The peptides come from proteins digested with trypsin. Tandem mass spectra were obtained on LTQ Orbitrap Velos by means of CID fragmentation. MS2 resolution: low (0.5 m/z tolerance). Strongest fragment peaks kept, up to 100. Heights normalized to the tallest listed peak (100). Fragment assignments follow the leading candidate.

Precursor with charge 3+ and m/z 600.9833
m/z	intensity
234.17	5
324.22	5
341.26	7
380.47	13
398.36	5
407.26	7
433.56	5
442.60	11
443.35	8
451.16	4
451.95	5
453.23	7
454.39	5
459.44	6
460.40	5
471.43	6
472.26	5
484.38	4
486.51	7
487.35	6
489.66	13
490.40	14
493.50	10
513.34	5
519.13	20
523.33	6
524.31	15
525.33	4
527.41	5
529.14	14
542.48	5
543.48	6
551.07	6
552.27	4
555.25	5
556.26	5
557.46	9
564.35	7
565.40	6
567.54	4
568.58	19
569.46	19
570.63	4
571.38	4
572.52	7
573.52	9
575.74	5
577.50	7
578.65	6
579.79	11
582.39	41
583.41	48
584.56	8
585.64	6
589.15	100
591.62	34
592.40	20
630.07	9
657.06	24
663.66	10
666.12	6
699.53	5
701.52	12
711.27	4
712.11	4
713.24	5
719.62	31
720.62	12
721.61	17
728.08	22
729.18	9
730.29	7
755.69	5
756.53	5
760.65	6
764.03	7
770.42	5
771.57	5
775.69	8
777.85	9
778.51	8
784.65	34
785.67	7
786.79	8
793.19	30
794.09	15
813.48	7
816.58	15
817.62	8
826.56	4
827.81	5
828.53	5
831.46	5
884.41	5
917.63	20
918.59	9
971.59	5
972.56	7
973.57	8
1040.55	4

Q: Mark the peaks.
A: 234.17 [y2] | 701.52 [y6] | 816.58 [y7] | 917.63 [y8] | 471.43 [b4] | 699.53 [b6] | 813.48 [b7] | 884.41 [b8] | 493.50 [b9^2] | 728.08 [b13^2] | 784.65 [b14^2] | 657.06 [y12-18^2] | 721.61 [y13-18^2] | 775.69 [b14-18^2] | 817.62 [y7+i] | 918.59 [y8+i]

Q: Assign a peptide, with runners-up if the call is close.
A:
#1 EVLENNNATDIQIISK [near certain, 99%]